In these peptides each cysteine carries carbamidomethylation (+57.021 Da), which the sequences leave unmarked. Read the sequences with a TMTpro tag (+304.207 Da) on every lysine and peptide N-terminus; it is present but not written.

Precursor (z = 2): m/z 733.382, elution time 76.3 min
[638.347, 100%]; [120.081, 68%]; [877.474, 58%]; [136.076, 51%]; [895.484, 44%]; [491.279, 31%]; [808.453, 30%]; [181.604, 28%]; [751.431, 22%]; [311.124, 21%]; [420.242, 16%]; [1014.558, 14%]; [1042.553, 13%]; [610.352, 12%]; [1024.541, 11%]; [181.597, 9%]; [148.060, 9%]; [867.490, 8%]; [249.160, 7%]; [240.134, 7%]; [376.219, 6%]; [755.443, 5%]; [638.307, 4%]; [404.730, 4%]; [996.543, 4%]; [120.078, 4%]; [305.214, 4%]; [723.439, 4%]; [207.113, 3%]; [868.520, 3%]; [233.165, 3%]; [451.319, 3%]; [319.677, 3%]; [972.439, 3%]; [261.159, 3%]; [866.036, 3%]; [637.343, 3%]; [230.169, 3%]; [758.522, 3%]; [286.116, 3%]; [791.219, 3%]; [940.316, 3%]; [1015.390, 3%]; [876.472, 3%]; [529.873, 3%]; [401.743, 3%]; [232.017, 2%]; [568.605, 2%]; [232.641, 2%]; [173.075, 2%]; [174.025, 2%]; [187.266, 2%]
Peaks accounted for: 148.060 y1, 311.124 y2, 420.242 b1, 491.279 b2, 638.347 b3, 751.431 b4, 808.453 b5, 895.484 b6, 1042.553 b7, 877.474 b6-H2O, 1024.541 b7-H2O, 610.352 a3, 723.439 a4, 867.490 a6, 1014.558 a7, 233.165 internal-FL-CO, 261.159 internal-FL, 120.081 immonium F, 136.076 immonium Y, 305.214 intact tag
Proposed sequence: DAFLGSFLYE
Conf.: 99%
Elemental formula: C64[13C]7H101N11[15N]2O20
Calculated mass: 1464.7461 Da
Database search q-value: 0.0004
From protein: Albumin (ALB, P02769)
Position in protein: 347-356
Taxon: Bos taurus
Specificity: one end was not made by the enzyme
Order taken from the database: none

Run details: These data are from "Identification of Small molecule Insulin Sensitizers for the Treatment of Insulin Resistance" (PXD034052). The sample was obtained from Mus musculus. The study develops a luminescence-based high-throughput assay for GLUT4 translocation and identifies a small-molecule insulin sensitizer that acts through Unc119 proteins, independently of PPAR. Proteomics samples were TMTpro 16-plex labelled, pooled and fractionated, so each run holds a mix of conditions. Conditions of this sample: multiplex: pooled TMTpro-16plex channels of mixed experimental conditions. The enzyme used for digestion was trypsin. Fragmentation was carried out by HCD, with Orbitrap Eclipse as the instrument.